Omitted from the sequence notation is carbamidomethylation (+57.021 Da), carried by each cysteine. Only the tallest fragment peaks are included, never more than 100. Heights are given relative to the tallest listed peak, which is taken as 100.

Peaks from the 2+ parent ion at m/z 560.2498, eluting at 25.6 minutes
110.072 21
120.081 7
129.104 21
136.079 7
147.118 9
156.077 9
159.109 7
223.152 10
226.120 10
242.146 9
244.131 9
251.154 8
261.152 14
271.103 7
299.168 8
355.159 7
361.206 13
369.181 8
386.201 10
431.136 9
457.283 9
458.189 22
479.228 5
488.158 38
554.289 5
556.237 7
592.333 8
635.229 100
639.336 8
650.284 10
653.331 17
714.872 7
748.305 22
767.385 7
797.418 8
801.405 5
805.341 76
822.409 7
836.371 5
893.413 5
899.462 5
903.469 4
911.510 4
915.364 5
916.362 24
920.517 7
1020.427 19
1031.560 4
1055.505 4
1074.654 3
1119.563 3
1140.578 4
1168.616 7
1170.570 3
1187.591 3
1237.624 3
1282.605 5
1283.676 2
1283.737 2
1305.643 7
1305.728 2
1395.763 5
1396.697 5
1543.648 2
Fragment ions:
| m/z | ion |
|---|---|
| 156.077 | y1 |
| 271.103 | y2 |
| 431.136 | y3 |
| 488.158 | y4 |
| 635.229 | y5 |
| 748.305 | y6 |
| 805.341 | y7 |
| 1020.427 | y9 |
| 915.364 | y8-H2O |
| 916.362 | y8-NH3 |
| 458.189 | y8-H2O++ |
| 355.159 | b4-NH3 |
| 110.072 | H immonium |
| 120.081 | F immonium |
Candidate: VSQGLFGCDH (prob. 0.99)
Monoisotopic mass: 1118.4815 Da
Error: +3.2 ppm
Intensity explained: 52%
Bond coverage: 8 of 9
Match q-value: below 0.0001

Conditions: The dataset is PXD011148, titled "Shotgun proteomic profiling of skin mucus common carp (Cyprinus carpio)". Taxon: Cyprinus carpio. Experimental condition: material: skin mucus; treatment: Ichthyophthirius multifiliis exposure by cohabitation; time: 1 day post-exposure; group: exposed 1 day. Proteolysis was carried out with trypsin. Instrument = TripleTOF 5600.